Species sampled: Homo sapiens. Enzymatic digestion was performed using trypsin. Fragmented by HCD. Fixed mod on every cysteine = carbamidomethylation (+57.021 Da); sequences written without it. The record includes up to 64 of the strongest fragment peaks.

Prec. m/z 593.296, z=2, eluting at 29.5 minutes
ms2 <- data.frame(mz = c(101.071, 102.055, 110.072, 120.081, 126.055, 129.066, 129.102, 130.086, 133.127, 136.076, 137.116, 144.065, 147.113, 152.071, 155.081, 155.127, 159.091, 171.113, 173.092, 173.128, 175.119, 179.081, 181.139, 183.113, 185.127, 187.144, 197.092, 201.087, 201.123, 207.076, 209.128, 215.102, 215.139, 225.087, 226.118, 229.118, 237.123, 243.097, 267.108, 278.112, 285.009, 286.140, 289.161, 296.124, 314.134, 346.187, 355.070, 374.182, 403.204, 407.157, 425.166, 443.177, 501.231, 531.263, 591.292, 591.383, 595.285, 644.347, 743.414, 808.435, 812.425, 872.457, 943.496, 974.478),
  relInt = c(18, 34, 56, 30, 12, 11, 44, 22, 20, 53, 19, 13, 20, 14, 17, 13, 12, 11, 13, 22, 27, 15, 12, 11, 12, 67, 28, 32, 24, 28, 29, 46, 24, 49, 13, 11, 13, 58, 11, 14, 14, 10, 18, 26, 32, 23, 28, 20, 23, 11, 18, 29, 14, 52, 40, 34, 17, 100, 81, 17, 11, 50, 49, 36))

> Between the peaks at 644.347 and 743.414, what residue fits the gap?
With a residue mass of 99.068, valine (V) matches the gap of 99.067.

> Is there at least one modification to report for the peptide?
Yes, it is modified: acetylation on the N-terminus.

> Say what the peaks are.
  101.071 imm Q
  102.055 imm E
  144.065 a1
  175.119 y1
  215.102 a2
  225.087 b2-H2O
  243.097 b2
  286.140 a3
  289.161 y2
  296.124 b3-H2O
  314.134 b3
  403.204 y3
  425.166 b4-H2O
  443.177 b4
  531.263 y4
  644.347 y5
  743.414 y6
  872.457 y7
  943.496 y8

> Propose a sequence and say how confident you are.
[Acetyl]-EAAEVLQNNR (confidence 99%)

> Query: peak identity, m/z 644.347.
Peak m/z 644.347 -> y5: the last 5 residues (LQNNR), charge 1+.

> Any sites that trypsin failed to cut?
There are none.